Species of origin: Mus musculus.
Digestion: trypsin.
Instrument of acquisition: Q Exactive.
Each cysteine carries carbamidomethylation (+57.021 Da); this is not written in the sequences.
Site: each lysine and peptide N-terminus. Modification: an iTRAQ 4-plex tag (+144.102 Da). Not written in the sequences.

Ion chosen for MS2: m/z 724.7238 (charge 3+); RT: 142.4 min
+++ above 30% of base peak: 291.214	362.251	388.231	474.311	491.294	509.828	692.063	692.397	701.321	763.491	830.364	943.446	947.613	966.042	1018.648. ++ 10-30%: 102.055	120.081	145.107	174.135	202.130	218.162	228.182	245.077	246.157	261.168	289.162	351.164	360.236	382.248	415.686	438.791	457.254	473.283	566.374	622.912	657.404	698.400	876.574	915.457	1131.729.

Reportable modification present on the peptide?
Yes, the peptide carries phosphorylation on S4.

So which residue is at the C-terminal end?
It is lysine (K).

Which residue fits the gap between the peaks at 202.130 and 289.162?
Delta = 87.032; match: serine (S) (residue mass 87.032).

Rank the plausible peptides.
* GSVS[Phospho]EDELIAAIKEAK: 0.99

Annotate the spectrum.
102.055 is Imm-E, 145.107 is cleaved tag, 174.135 is a1, 202.130 is b1, 245.077 is int. ED, 261.168 is a2, 289.162 is b2, 291.214 is y1, 360.236 is a3, 362.251 is y2, 382.248 is y4^2, 388.231 is b3, 438.791 is y5^2, 457.254 is b4-98, 473.283 is y3-18, 474.311 is y6^2, 491.294 is y3, 509.828 is y7^2, 566.374 is y8^2, 622.912 is y9^2, 692.063 is p-98^3, 692.397 is p-98^3 isotope, 701.321 is b6-98, 763.491 is y4, 830.364 is b7-98, 876.574 is y5, 943.446 is b8-98, 947.613 is y6, 1018.648 is y7, 1131.729 is y8

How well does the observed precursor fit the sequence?
The calculated m/z comes out at 724.7223, for an error of +2.0 ppm.

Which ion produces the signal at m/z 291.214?
m/z 291.214 represents y1, namely the last residue (K), charge 1+.

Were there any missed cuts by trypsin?
After K13; 1 in total.